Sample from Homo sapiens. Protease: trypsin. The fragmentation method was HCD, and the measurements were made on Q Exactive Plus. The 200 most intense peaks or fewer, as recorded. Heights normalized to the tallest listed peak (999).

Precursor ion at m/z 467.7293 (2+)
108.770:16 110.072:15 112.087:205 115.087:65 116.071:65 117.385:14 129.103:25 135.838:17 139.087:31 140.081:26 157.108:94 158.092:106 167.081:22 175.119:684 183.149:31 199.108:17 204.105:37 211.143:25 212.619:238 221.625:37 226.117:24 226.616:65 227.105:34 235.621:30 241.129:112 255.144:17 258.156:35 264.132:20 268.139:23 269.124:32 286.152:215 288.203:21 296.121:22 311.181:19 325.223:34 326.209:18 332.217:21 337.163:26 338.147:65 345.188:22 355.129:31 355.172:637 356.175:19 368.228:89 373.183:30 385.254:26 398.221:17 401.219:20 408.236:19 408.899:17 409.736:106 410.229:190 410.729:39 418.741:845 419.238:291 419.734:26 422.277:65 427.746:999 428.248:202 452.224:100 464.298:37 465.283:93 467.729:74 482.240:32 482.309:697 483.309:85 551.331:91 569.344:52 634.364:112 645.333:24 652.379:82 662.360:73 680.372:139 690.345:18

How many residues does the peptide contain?
7 amino acid residues.

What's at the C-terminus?
R, arginine.

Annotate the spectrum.
  175.119 y1+
  288.203 y2+
  385.254 y3+
  482.309 y4+
  286.152 b2+
  157.108 y1-H2O+
  158.092 y1-NH3+
  368.228 y3-NH3+
  464.298 y4-H2O+
  465.283 y4-NH3+
  551.331 y5-H3PO4+
  680.372 y6-H3PO4+
  268.139 b2-H2O+
  269.124 b2-NH3+
  355.172 b3-H3PO4+
  452.224 b4-H3PO4+
  226.616 b4-H3PO4++
  662.360 b6-H3PO4+
  258.156 a2+
  418.741 parent-H3PO4++
  467.729 parent++
  183.149 internal-PI-CO
  211.143 internal-PI
  112.087 immonium R-NH3
  356.175 b3-H3PO4+ iso1
  419.238 parent-H3PO4++ iso1
  483.309 y4+ iso1

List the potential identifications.
RES[Phospho]PPIR (99%)

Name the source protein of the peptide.
Nuclear receptor corepressor 1 (NCOR1, O75376), residues 1320 to 1326.

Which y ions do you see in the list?
y1, y2, y3 and y4.

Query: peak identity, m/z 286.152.
The peak at m/z 286.152 is the ion b2+, which here means the first 2 residues (RE), charge 1+.

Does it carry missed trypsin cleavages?
Count: 1. Location: after R1.